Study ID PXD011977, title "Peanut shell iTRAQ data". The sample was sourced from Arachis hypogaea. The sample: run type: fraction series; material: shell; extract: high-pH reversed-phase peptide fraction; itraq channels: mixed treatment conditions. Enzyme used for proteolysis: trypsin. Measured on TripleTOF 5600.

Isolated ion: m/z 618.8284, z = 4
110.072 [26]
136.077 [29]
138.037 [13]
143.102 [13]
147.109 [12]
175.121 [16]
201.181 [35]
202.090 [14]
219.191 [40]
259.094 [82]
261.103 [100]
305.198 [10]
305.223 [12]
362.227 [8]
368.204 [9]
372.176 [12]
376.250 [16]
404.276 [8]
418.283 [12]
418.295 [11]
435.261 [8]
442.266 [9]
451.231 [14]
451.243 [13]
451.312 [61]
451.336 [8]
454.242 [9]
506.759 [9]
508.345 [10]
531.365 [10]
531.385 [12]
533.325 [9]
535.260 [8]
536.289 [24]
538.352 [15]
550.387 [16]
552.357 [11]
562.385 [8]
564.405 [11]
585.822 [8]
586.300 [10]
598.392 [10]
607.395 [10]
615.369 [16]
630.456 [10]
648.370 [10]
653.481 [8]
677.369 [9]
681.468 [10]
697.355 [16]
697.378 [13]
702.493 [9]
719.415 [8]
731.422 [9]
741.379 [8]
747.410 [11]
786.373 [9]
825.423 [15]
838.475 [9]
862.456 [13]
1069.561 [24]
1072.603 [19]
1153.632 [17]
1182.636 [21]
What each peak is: 175.121 y1 +R | 697.355 y5 | 825.423 y6 +Q | 747.410 b3 +[+304.2054]-WQQ | 506.759 b5++ +HQ | 1069.561 b6 +G | 1182.636 b7 +L | 648.370 b8++ +L | 719.415 a3 | 110.072 imm(H)
Candidates, best first:
  [+304.2054]-WQQHQGLLPPGTQFDLFR - good
Mods: an iTRAQ 8-plex tag on the N-terminus
Molecular formula: C108[13C]7H170N31[15N]O29
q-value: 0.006
Precursor neutral mass: 2471.284 Da
Order taken from the database: W1-Q3, H4-Q5, P9-T12, F14-F17